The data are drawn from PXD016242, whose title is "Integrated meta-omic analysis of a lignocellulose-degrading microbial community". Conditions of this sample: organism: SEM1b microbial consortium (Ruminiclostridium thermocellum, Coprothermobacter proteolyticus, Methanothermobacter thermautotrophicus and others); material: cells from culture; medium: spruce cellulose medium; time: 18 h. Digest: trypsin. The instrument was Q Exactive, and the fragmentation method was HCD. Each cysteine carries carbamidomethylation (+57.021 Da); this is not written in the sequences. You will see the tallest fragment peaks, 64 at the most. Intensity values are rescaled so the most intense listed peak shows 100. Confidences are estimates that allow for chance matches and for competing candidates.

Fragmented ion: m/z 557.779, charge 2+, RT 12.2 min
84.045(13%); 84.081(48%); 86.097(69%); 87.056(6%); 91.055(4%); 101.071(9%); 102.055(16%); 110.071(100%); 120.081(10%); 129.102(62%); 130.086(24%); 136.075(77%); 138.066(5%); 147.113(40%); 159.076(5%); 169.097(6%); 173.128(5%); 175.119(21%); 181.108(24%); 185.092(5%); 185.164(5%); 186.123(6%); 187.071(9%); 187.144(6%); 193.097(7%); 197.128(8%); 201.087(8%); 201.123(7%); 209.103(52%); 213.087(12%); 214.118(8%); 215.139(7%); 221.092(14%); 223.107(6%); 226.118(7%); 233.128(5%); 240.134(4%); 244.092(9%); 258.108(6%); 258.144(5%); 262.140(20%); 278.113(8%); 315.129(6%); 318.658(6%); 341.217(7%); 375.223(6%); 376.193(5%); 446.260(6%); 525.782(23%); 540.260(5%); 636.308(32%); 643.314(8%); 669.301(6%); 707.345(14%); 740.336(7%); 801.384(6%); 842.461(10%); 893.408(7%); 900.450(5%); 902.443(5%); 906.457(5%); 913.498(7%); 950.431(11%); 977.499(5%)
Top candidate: HAAM[+15.9949]LEALDK
Est. probability: 90%
Also possible: -
PTMs: oxidation on M4 | Molecular formula: C47H79N13O16S | Explained intensity: 58% | Organism: Coprothermobacter proteolyticus
Fragment ions: immonium E-H2O (84.05); immonium K-NH3 (84.08); immonium L/I (86.10); immonium E (102.06); immonium H (110.07); y1-H2O (129.10); y1-NH3 (130.09); y1 (147.11); a2 (181.11); b2 (209.10); y2 (262.14); y3 (375.22); y4 (446.26); prec-CH4SO^2 (525.78); b5 (540.26); b6 (669.30); b7 (740.34); y8-CH4SO (842.46); y8 (906.46); y9-CH4SO (913.50); b9-H2O (950.43); y9 (977.50)